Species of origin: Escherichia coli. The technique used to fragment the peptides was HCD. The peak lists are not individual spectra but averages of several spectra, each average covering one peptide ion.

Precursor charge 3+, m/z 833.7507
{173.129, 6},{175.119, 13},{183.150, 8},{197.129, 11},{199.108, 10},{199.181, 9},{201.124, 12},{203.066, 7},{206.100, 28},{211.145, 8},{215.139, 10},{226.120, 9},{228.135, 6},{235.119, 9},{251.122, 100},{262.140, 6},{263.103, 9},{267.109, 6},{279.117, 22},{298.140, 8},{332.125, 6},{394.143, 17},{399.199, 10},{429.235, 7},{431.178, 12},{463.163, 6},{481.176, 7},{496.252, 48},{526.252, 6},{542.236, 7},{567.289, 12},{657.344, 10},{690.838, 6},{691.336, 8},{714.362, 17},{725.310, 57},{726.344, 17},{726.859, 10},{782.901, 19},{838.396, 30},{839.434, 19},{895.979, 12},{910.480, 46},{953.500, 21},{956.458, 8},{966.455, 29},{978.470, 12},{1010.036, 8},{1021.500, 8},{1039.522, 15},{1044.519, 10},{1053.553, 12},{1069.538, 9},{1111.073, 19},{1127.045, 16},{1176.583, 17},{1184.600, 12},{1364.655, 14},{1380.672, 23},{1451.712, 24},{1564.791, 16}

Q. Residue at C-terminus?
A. K, lysine.

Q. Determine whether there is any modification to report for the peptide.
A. No, none to report.

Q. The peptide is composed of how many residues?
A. Residue count: 22.

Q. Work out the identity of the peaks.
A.
262.140 y2
399.199 y3
496.252 y4
567.289 y5
714.362 y6
910.480 y8
1039.522 y9
1380.672 y12
690.838 y12^2+
1451.712 y13
1564.791 y14
782.901 y14^2+
839.434 y15^2+
895.979 y16^2+
953.500 y17^2+
1010.036 y18^2+
1053.553 y19^2+
1111.073 y20^2+
1184.600 y21^2+
279.117 b2
394.143 b3
481.176 b4
463.163 b4-H2O
251.122 a2
173.129 int. SL-CO
197.129 int. PV
201.124 int. SL
203.066 int. DS
235.119 int. PH
263.103 int. FD
267.109 int. HE
429.235 int. SLDL
431.178 int. DSLD
691.336 y12^2+ M+1

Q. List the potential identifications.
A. MFDSLDLIIAGFHEPVFAPHDK
P(correct): 0.99

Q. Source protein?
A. Probable phosphatase YcdX (ycdX, P75914), residues 89 to 110.

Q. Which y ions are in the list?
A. y2, y3, y4, y5, y6, y8, y9, y12, y13, y14, y15, y16, y17, y18, y19, y20 and y21.